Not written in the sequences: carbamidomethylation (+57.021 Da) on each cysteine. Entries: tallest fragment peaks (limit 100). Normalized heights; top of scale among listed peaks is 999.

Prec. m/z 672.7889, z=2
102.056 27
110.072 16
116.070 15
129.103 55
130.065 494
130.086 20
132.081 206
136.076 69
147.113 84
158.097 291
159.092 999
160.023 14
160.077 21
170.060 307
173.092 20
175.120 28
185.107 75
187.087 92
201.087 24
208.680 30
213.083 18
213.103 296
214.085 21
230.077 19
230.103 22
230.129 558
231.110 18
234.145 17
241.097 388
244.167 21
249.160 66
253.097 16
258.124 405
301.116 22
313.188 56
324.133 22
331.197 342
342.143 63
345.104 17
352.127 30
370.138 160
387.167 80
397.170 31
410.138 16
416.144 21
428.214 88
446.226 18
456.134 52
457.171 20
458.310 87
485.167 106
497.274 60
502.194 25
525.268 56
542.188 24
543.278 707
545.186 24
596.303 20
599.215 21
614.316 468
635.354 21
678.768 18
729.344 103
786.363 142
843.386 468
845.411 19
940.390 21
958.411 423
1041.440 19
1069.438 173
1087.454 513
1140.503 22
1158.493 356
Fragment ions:
102.056	immonium E
129.103	y1-H2O
130.086	y1-NH3
147.113	y1
159.092	immonium W
173.092	int(AE-CO)
201.087	int(AE)
230.077	int(DGG)
230.129	a2
234.145	y2
258.124	b2
301.116	int(GGDA)
313.188	y3-H2O
331.197	y3
345.104	int(DGGD)
387.167	b3
397.170	int(PS[+27.9949]PS)
428.214	y4-H2O
446.226	y4
502.194	b4
525.268	y5-H2O
543.278	y5
596.303	y6-H2O
614.316	y6
729.344	y7
786.363	y8
843.386	y9
958.411	y10
1069.438	y11-H2O
1087.454	y11
1158.493	y12
Call: WAEDGGDAPS[+27.9949]PSK
Chance of being right: 90%
Other possibilities: none found
Modified residues: formylation on S10; Chemical formula: C57H81N15O23; Calculated monoisotopic mass: 1343.5630 Da; Intensity explained: 65%; Cleavages seen: 12 of 12; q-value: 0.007; Protein: Prolyl hydroxylase EGLN2 (EGLN2, Q96KS0); Precursor neutral mass: 1343.563 Da; Stretches of unproven order: none

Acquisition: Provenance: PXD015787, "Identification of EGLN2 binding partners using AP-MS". The specimen is from Homo sapiens. Conditions of this sample: material: cell lysate GST pull-down; extract: GST affinity purification, tryptic peptides. Protein cleavage by trypsin. Fragmentation: HCD; instrument: Q Exactive.